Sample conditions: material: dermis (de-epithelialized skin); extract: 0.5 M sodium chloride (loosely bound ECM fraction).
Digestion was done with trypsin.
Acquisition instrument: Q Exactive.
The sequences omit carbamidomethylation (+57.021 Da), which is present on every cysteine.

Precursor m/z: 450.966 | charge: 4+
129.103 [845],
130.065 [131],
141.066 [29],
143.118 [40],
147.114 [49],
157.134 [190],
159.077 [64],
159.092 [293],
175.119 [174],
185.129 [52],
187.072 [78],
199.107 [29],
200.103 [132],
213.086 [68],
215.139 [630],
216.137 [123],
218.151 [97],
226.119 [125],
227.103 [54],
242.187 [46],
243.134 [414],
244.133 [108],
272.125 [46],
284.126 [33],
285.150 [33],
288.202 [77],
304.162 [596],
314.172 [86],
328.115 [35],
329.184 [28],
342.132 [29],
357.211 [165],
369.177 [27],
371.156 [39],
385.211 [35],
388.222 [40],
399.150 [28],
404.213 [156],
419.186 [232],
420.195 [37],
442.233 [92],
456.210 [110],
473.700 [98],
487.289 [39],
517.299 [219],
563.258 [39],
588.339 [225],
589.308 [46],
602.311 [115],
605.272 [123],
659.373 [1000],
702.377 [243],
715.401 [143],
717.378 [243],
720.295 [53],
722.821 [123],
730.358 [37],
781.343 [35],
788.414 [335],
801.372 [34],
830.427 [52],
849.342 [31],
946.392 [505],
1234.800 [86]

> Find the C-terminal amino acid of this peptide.
The residue is arginine (R).

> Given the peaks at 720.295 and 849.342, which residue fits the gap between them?
Between the peaks lies a gap of 129.047, matching glutamate (E), for which the residue mass is 129.043.

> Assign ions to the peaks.
175.119 → y1 +R
304.162 → y2 +E
419.186 → y3 +D
605.272 → y4 +W
720.295 → y5 +D
849.342 → y6 +E
946.392 → y7 +P
473.700 → y7++
722.821 → y12++
563.258 → y14+++ +KD
242.187 → b2 +IK
357.211 → b3 +D
285.150 → b5++ +PD
284.126 → int PDA
328.115 → int DPD
342.132 → int PED
371.156 → int PDAS
399.150 → int DPDA
442.233 → int SKPE
456.210 → int KDPD
159.092 → W immonium

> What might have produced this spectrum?
- IKDPDASKPEDWDER 99%
Probably mixed in: LEAALGEAK, charge 2, m/z 451.25; its peaks: y1 147.114, y2 218.151, b2 243.134, b3 314.172, b4 385.211, y4 404.213, y5 517.299, y6 588.339, y7 659.373, y8 788.414